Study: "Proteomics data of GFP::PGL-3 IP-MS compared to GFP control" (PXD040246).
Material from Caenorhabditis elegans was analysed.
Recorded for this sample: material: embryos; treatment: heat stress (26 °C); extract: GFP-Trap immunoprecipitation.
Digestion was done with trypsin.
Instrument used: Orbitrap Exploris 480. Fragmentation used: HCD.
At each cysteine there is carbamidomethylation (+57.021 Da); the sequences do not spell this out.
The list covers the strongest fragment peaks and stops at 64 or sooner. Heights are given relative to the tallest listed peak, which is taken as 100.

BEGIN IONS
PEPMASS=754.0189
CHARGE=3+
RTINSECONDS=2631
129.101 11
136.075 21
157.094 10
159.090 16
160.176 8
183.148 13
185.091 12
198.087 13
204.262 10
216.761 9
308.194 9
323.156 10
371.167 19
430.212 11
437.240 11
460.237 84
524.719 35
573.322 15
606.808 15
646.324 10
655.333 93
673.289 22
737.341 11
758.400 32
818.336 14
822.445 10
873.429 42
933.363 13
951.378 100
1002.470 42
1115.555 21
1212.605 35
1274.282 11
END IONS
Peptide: SPWSNTYDPPLEDGQLPSEK
Confidence in the match: 0.99
Mods: none
Chemical formula: C100H146N24O36
Theoretical neutral mass: 2259.0332 Da
Precursor mass error: +0.8 ppm
Species: Caenorhabditis elegans
Observed mass: 2259.035 Da
Ion assignments:
460.237 → y4+
573.322 → y5+
758.400 → y7+
873.429 → y8+
1002.470 → y9+
1115.555 → y10+
1212.605 → y11+
606.808 → y11++
655.333 → y12++
185.091 → b2+
371.167 → b3+
673.289 → b6+
951.378 → b8+
129.101 → y1-H2O+
646.324 → y12-H2O++
818.336 → b7-H2O+
933.363 → b8-H2O+
157.094 → a2+
308.194 → internal PPL
437.240 → internal PPLE
136.075 → immonium Y
159.090 → immonium W